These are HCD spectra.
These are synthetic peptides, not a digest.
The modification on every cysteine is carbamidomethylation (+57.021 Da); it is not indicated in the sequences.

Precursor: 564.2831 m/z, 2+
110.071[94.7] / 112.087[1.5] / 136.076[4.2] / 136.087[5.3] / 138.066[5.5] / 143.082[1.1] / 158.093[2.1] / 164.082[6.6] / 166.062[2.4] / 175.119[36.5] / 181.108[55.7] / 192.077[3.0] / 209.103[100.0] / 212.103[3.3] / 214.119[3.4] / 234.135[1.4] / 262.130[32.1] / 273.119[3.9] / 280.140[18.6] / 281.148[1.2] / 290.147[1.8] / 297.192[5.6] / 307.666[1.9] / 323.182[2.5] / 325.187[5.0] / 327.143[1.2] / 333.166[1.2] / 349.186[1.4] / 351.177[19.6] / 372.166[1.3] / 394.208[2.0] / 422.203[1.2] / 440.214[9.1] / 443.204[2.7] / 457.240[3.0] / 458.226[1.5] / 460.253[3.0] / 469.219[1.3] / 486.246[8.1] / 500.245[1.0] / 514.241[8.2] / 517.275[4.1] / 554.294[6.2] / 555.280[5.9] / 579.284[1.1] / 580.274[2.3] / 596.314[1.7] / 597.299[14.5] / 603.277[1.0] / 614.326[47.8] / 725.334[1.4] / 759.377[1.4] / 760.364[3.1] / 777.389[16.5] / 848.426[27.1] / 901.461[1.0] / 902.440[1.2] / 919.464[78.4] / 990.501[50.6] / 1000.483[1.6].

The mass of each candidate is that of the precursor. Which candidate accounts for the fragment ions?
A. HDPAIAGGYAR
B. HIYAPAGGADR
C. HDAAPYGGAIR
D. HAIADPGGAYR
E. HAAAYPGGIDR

Answer: E
b and y ions with a match: 3 for A, 3 for B, 2 for C, 5 for D and 15 for E.

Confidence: 0.99
Annotated peaks: 209.103 -> b2, 110.071 -> Imm-H, 919.464 -> y9, 181.108 -> a2, 990.501 -> y10, 614.326 -> y6, 175.119 -> y1, 262.130 -> b3-H2O, 848.426 -> y8, 351.177 -> b4, 280.140 -> b3, 777.389 -> y7, 597.299 -> y6-NH3, 440.214 -> internal PGGID, 514.241 -> b5, 486.246 -> a5, 555.280 -> precursor-H2O^2, 325.187 -> internal PGGI, 136.076 -> Imm-Y, 517.275 -> y5, 273.119 -> y2-NH3, 214.119 -> internal AAA, 212.103 -> internal PGG, 760.364 -> y7-NH3, 460.253 -> y4, 323.182 -> a4, 158.093 -> y1-NH3, 307.666 -> y6^2, 290.147 -> y2, 596.314 -> y6-H2O, 112.087 -> Imm-R-NH3, 759.377 -> y7-H2O, 725.334 -> b8, 902.440 -> y9-NH3, 333.166 -> b4-H2O, 143.082 -> internal AA, 500.245 -> y5-NH3, 901.461 -> y9-H2O